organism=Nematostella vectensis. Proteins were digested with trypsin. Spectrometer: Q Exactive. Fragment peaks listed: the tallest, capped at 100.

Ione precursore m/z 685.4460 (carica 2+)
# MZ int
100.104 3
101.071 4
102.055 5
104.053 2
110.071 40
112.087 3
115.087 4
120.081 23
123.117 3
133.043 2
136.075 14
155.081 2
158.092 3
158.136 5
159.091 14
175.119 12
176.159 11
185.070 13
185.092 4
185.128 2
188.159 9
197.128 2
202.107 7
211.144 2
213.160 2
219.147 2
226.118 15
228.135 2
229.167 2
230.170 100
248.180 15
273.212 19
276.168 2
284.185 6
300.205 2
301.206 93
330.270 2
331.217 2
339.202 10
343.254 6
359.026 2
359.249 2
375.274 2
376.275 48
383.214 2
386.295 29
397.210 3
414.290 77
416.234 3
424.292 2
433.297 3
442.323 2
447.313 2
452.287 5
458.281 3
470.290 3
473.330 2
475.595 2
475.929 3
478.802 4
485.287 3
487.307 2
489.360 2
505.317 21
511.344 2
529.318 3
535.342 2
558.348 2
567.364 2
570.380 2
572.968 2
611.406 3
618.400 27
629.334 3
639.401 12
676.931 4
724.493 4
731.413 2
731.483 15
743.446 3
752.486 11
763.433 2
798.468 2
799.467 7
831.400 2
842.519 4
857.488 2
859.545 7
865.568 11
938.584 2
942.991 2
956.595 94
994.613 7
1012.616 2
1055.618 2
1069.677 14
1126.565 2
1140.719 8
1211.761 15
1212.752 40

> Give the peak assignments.
y1 = 376.275, y2 = 505.317, y3 = 618.400, y4 = 731.483, y5 = 859.545, y6 = 956.595, y6(2+) = 478.802, y7 = 1069.677, y7(2+) = 535.342, b1 = 301.206, b2 = 414.290, b3 = 511.344, b4 = 639.401, b5 = 752.486, b6 = 865.568, b7 = 994.613, y1-NH3 = 359.249, y2-H2O = 487.307, y5-NH3 = 842.519, y6-H2O = 938.584, y6-NH3(2+) = 470.290, a1 = 273.212, a2 = 386.295, a4 = 611.406, a5 = 724.493, precursor-NH3(2+) = 676.931, int LP = 211.144, int PQ = 226.118, int LPQ = 339.202, int LPQI = 452.287, Q immonium = 101.071, E immonium = 102.055, tag ion = 230.170

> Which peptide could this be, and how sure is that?
1. [+229.1629]-ALPQILEK[+229.1629], high

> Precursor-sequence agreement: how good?
Computed m/z 685.4446, giving +2.1 ppm error.

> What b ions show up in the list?
b1, b2, b3, b4, b5, b6 and b7.

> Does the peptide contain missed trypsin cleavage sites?
None were missed.